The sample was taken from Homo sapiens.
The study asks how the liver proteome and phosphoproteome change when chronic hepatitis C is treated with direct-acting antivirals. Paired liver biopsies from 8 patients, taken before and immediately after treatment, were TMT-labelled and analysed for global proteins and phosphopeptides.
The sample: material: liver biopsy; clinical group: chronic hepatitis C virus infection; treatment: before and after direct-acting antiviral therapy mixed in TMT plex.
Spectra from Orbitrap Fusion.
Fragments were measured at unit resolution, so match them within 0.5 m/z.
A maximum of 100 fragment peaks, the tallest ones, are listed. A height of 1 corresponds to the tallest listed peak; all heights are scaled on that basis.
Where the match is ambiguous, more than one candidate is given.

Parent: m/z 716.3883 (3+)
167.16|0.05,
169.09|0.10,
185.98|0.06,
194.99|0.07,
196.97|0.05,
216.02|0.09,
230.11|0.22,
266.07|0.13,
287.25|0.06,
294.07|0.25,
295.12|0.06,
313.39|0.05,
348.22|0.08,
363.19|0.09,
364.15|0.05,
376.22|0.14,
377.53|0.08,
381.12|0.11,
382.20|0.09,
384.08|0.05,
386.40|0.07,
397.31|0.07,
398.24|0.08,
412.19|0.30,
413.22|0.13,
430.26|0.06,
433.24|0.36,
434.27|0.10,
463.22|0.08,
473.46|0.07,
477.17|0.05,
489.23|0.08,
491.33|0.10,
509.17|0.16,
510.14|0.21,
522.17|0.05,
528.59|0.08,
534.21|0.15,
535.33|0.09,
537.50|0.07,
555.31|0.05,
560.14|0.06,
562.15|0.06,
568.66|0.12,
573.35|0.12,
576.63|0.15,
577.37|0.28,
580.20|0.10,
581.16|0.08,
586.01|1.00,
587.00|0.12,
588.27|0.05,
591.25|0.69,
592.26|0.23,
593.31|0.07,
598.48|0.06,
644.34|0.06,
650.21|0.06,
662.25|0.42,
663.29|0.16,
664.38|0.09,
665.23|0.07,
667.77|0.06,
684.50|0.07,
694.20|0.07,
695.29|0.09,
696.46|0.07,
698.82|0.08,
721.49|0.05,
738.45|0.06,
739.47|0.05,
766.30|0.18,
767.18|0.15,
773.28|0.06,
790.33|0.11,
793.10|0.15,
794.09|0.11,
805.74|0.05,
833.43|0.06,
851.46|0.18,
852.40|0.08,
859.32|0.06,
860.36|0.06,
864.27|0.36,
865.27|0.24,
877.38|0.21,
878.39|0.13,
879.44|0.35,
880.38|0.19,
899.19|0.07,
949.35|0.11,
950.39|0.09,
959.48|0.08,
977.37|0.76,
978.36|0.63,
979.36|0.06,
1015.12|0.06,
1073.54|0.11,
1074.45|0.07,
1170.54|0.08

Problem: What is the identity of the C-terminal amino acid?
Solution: K, that is, lysine.

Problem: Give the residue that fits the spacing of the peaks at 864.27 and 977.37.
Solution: That is a gap of 113.10, so it matches leucine or isoleucine (L/I) (residue mass 113.08).

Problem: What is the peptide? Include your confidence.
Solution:
1) (tmt)-LS(ph)PGEALPPVSQAGTGK(tmt)	confident, 99%

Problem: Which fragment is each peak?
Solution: 586.01 -> y10++ or b9++ | 977.37 -> b7 | 591.25 -> y4 | 662.25 -> y5 | 433.24 -> y2 | 864.27 -> b6 | 879.44 -> b7-H3PO4 | 412.19 -> b2-H3PO4 | 865.27 -> b6 isotope | 592.26 -> y4 isotope | 510.14 -> b2 | 877.38 -> y7 | 880.38 -> b7-H3PO4 isotope | 766.30 -> b6-H3PO4 | 509.17 -> b3-H3PO4 | 663.29 -> y5 isotope | 534.21 -> y3 | 376.22 -> y1 | 878.39 -> y7 isotope | 1073.54 -> y9 | 790.33 -> y6 | 949.35 -> a7 | 434.27 -> y2 isotope | 695.29 -> b5-H3PO4 | 1170.54 -> y10 | 694.20 -> b12-H3PO4++ | 644.34 -> y5-H2O

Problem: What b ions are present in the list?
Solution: b2, b6 and b7.

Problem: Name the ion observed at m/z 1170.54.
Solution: Ion y10 is the peak at m/z 1170.54: the last 10 residues (PPVSQAGTGK), charge 1+.

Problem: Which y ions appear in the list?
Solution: y1, y2, y3, y4, y5, y6, y7, y9 and y10.